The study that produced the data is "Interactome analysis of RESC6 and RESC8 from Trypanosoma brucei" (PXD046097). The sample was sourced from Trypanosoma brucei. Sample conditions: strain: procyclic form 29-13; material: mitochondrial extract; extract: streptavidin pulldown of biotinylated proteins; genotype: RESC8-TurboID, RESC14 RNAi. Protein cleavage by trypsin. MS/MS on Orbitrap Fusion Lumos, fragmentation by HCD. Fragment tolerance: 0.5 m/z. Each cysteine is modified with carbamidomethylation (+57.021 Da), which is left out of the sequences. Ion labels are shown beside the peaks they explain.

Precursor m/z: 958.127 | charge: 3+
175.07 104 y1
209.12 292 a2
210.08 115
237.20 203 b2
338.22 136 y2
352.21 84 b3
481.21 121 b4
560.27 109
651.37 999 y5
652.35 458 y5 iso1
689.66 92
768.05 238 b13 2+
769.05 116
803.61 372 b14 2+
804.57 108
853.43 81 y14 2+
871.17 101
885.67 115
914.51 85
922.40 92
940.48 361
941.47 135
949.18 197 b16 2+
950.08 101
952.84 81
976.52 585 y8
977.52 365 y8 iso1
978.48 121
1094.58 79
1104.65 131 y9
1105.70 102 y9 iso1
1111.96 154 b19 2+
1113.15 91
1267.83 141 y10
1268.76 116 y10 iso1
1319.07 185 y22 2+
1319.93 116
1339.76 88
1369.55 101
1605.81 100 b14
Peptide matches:
1. HVDESHFLTTTHEAYKPIDPSEYR [near certain, 99%]
Calculated monoisotopic mass: 2871.3464 Da
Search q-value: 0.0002
Protein match: Microtubule-associated protein P320 (P21787)
Organism: Trypanosoma brucei
Observed mass: 2871.359 Da